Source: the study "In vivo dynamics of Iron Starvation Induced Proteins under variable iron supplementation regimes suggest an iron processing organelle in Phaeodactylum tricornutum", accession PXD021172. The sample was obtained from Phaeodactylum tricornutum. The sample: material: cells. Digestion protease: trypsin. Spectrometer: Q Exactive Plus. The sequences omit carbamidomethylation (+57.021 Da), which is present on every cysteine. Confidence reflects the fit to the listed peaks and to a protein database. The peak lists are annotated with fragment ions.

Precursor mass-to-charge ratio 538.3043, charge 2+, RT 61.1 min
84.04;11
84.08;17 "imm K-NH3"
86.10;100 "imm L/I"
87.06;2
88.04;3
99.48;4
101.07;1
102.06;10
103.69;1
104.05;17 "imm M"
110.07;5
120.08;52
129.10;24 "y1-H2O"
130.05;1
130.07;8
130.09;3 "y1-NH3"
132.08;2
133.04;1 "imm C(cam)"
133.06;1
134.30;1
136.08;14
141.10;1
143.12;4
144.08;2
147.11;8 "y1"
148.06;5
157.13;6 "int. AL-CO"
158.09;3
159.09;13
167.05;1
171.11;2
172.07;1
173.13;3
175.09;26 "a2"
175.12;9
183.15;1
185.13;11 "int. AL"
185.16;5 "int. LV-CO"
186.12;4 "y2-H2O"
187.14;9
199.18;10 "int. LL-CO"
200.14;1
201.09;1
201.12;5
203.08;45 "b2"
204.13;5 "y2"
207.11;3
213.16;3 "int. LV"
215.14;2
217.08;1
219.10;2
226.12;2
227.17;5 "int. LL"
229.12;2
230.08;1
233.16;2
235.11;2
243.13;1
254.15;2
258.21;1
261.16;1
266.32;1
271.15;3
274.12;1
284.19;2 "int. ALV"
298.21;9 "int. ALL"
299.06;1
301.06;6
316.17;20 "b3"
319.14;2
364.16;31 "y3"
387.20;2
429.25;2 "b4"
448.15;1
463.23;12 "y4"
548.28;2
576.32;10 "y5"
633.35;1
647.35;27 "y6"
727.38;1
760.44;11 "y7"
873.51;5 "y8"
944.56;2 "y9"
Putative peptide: MALLALVCGK 99%
Modified residues: only the fixed ones
Chemical formula: C47H86N12O12S2
Monoisotopic mass: 1074.5930 Da
Matched intensity: 65%
Backbone bonds with an ion: 9 of 9
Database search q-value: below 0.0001
Taxon: Phaeodactylum tricornutum
Observed mass: 1074.594 Da